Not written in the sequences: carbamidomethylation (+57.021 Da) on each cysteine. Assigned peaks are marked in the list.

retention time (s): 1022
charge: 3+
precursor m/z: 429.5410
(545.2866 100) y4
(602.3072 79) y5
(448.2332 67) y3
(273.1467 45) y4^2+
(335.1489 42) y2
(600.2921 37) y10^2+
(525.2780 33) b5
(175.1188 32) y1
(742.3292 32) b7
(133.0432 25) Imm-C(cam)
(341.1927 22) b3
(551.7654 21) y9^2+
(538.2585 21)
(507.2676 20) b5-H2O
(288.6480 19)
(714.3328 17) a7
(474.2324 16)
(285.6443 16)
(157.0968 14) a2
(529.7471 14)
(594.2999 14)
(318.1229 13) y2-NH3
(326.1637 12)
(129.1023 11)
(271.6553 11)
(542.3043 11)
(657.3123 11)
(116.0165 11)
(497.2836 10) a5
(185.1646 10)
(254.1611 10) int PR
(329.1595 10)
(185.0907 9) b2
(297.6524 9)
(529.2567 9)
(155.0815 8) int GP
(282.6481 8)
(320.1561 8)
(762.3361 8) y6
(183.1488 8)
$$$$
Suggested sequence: SPRPSCGPLCR
Confidence in the match: secure
Competing matches: none in contention
Precursor mass error: -0.6 ppm
Explained intensity: 74%
Backbone bonds with an ion: 9 of 10

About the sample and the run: The sample: run type: standard. Fragmentation: HCD. Sample: chemically synthesised peptides.